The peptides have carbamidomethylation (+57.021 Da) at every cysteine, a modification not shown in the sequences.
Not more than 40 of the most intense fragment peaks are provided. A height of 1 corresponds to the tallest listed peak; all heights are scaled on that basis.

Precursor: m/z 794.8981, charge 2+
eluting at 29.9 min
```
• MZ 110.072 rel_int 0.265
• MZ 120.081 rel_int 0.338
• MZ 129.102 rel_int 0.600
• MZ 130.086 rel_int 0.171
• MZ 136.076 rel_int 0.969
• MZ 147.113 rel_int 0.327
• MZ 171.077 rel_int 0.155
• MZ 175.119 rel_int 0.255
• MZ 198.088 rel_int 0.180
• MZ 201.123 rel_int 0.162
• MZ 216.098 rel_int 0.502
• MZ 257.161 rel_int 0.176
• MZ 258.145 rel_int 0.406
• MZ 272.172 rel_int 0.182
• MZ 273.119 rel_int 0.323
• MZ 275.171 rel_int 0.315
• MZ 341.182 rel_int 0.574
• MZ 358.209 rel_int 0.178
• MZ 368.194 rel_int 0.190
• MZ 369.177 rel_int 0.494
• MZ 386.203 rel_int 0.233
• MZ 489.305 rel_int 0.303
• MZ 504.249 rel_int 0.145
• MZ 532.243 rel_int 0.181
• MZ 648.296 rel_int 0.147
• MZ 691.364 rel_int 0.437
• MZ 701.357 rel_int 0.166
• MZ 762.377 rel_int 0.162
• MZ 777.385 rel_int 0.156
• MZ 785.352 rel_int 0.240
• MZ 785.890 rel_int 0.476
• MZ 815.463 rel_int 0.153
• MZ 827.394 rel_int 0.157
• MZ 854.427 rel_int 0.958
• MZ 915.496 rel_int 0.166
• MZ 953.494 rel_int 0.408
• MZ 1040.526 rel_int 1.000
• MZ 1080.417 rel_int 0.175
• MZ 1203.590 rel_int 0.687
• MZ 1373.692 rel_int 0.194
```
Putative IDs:
  QSGLYSVYSDTIQK | confident
Chemical formula: C70H109N17O25; Theoretical neutral mass: 1587.7781 Da; Precursor mass error: +2.3 ppm; Explained intensity: 73%; Bonds covered: 10 of 13; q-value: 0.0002; Order taken from the database: Q1-S2, S9-D10, T11-I12
Annotation:
y9	1040.526
Y immonium	136.076
y7	854.427
y10	1203.590
y1-H2O	129.102
b2	216.098
b4-NH3	369.177
precursor-H2O²⁺	785.890
y6	691.364
y8	953.494
y2-NH3	258.145
y1	147.113
b3	273.119
y2	275.171
y4	489.305
b4	386.203
y12	1373.692
b4-H2O	368.194
b5-NH3	532.243
b2-H2O	198.088
a4	358.209
y2-H2O	257.161
y1-NH3	130.086

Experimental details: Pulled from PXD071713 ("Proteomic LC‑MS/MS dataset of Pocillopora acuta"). Source organism: Pocillopora acuta. Experimental condition: material: whole larvae (pool of 10); time: stage 4 settler. Enzyme used for proteolysis: trypsin. The instrument in this experiment was Q Exactive HF; ions were fragmented by HCD.